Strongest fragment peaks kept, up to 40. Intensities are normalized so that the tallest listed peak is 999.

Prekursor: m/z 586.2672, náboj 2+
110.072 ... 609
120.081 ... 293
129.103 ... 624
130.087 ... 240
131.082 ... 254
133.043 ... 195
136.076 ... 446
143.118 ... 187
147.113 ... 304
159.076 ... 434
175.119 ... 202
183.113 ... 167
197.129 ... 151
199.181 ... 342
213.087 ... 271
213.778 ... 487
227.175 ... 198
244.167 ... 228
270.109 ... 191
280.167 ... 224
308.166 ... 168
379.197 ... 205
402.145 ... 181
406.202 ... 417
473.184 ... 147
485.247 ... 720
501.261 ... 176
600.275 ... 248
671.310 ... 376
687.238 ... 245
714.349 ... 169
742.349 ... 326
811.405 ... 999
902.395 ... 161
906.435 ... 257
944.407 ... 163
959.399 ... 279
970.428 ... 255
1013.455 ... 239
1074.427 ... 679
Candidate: ASSDPESGFFK
Match probability: 90%
Calculated monoisotopic mass: 1170.5193 Da
Bond coverage: 4 of 10
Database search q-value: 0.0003
Protein: Glutathione hydrolase (ggt1b, F8W5P0)
Protein's organism: Danio rerio
Fragment annotation:
120.081	imm. F
129.103	y1-18
130.087	y1-17
131.082	a2
147.113	y1
159.076	b2
406.202	y7^2+
714.349	y6
811.405	y7
1013.455	y9

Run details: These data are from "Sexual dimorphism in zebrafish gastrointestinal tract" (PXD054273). The specimen is from Danio rerio. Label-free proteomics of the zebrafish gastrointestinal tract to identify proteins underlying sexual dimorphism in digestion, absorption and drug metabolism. Recorded for this sample: material: gastrointestinal tract. Digestion of the proteins employed trypsin. Spectra from Q Exactive HF, fragmentation method HCD.